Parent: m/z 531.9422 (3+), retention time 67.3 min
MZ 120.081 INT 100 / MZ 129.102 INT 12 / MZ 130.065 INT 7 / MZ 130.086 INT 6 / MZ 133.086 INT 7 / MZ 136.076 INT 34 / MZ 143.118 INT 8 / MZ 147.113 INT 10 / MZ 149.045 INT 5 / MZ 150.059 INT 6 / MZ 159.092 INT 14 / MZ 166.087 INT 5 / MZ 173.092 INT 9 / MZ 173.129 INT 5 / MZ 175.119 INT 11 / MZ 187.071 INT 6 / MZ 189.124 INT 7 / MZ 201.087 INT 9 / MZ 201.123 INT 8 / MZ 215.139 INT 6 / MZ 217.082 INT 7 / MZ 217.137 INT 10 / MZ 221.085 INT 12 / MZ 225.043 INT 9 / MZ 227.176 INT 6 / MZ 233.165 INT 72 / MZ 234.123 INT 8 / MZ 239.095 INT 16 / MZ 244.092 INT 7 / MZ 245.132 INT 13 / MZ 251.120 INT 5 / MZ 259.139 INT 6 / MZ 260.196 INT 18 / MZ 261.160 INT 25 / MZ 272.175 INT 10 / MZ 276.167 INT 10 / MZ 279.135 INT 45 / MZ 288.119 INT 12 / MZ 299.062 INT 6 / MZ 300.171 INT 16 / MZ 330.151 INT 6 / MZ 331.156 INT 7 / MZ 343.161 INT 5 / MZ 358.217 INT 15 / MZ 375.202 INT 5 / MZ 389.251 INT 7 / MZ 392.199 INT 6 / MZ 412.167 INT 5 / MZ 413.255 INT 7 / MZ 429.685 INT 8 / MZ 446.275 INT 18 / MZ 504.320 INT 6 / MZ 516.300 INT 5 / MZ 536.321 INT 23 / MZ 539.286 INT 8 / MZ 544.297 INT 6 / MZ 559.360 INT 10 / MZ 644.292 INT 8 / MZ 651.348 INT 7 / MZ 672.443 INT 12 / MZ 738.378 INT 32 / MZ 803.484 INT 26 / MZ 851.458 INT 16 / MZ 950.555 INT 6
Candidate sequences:
  TDALNEVISDFITR | high
Modifications: none; Formula: C69H112N18O25; Calculated mass: 1592.8046 Da; Intensity explained: 29%; Backbone bonds with an ion: 10 of 13; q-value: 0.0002; Species: Mus musculus; Observed mass: 1592.805 Da
Matched peaks:
120.081: immonium F
738.378: y6
536.321: y4
851.458: y7
288.119: b3
175.119: y1
276.167: y2
644.292: b6
389.251: y3
651.348: y5
217.082: b2
259.139: y2-NH3
343.161: int(NEV)

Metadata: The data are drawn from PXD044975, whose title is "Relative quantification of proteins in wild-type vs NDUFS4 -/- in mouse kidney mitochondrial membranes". Biological source: Mus musculus. Kidney mitochondrial membranes (20 µg) digested with trypsin in 0.5% deoxycholate for 48 h; deoxycholate removed by ethyl acetate extraction; nano C18 reverse-phase LC, 84 min gradient; Q Exactive Plus, HCD top-10 DDA, label-free. Recorded for this sample: material: kidney mitochondrial membranes; genotype: Ndufs4 knockout (-/-); health: Leigh syndrome model; time: age 4-5 weeks. The proteins underwent trypsin digestion. Fragmentation: HCD.